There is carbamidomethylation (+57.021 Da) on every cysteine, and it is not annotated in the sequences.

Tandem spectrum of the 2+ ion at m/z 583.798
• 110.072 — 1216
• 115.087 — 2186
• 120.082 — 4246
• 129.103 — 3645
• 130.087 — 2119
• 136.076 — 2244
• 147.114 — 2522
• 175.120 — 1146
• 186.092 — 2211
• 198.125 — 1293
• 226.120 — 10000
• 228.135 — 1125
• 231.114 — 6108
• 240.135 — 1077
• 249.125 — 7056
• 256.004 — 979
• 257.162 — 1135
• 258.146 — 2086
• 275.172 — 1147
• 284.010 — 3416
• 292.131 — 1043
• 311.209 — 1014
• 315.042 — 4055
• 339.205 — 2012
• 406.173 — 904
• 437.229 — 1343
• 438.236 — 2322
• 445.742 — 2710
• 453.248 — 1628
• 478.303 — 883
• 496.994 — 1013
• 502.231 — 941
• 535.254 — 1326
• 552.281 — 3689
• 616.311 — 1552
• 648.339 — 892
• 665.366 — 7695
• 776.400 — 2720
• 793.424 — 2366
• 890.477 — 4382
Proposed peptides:
- EFPQINYQK (99%)
Modified residues: none
Intensity explained: 75%
Source protein: Retinoid isomerohydrolase (RPE65, Q16518)
Protein's organism: Homo sapiens
Order not shown by the fragments: E1-F2
Fragment matches: 226.120 (PQ internal); 665.366 (y5); 249.125 (a2); 890.477 (y7); 120.082 (immonium F); 552.281 (y4); 129.103 (y1-H2O); 776.400 (y6-NH3); 445.742 (y7(2+)); 147.114 (y1); 793.424 (y6); 438.236 (y3); 136.076 (immonium Y); 130.087 (y1-NH3); 258.146 (y2-NH3); 339.205 (PQI internal); 453.248 (PQIN internal); 616.311 (PQINY internal); 437.229 (y7-NH3(2+)); 535.254 (y4-NH3); 198.125 (PQ-CO internal); 275.172 (y2); 257.162 (y2-H2O); 228.135 (IN internal); 292.131 (YQ internal); 502.231 (b4); 406.173 (NYQ internal); 648.339 (y5-NH3)

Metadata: Species of origin: Homo sapiens. Fragmentation type: HCD.